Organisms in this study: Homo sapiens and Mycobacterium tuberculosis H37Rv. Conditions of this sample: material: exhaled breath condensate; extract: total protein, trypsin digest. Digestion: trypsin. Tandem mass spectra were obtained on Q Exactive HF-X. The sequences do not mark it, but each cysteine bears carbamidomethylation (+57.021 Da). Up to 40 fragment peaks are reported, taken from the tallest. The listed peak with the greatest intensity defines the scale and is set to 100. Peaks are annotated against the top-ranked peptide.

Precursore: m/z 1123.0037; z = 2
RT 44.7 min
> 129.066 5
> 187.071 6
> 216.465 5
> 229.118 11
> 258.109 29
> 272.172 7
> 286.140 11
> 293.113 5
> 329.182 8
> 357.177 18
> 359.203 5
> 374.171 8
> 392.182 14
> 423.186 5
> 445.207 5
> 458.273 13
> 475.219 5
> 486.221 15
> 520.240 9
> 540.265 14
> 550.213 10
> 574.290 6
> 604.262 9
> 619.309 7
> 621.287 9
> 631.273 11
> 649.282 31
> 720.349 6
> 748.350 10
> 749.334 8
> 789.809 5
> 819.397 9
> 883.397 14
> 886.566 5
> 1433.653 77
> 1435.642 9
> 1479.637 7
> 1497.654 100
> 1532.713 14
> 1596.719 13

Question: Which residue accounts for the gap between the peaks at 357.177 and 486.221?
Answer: The spacing of 129.044 matches glutamate (E), whose residue mass is 129.043.

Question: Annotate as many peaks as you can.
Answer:
129.066	b2
187.071	GE internal
229.118	EV internal
258.109	b3
272.172	y2
286.140	GEV internal
293.113	EY internal
329.182	a4
357.177	b4
359.203	y3
374.171	VEY-H2O internal
392.182	VEY internal
458.273	y4
486.221	b5
621.287	a6
631.273	b6-H2O
649.282	b6
748.350	b7
749.334	y13^2
819.397	y7-CH4SO
883.397	y7
1433.653	y13-CH4SO
1479.637	y13-H2O
1497.654	y13
1596.719	y14

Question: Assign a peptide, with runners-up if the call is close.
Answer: AGEVEYVPSSEVDYM[+15.9949]DVSPR, firm

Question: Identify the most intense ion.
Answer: At m/z 1497.654: y13, corresponding to the last 13 residues (PSSEVDYMDVSPR), charge 1+.